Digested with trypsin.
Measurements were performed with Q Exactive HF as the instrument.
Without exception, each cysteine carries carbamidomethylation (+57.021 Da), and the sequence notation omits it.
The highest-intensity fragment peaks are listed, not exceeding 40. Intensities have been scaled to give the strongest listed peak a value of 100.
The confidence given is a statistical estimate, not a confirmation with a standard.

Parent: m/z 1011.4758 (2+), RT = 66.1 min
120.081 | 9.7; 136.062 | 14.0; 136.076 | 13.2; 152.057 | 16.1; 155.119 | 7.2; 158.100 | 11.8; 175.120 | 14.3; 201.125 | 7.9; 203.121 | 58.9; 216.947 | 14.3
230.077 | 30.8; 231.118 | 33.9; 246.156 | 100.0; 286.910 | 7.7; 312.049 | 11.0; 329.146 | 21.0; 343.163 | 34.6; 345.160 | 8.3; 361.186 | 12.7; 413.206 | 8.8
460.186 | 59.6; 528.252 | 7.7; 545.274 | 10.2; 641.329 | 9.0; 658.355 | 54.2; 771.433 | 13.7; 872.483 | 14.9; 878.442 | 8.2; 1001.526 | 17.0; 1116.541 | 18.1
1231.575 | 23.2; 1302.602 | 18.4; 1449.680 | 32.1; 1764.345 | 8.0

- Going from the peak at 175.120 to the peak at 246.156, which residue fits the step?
  The gap comes to 71.036. The residue that fits is alanine (A), residue mass 71.037.

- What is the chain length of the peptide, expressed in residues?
  18 amino acid residues.

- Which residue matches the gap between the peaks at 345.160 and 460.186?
  The two peaks differ by 115.026; this matches aspartate (D), residue mass 115.027.

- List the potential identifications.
  1. MVNDIFADDQ[+0.9840]TLPSLDAR (prob. 99%)

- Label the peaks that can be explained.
  246.16: y2, 460.19: b4, 203.12: a2, 658.36: y6, 343.16: internal NDI, 231.12: b2, 1449.68: y13, 230.08: internal ND, 1231.58: y11, 329.15: internal VND, 1302.60: y12, 1116.54: y10, 1001.53: y9, 872.48: y8, 175.12: y1, 771.43: y7, 361.19: y3, 120.08: imm(F), 641.33: y6-NH3, 413.21: internal PSLD, 345.16: b3, 201.13: internal SL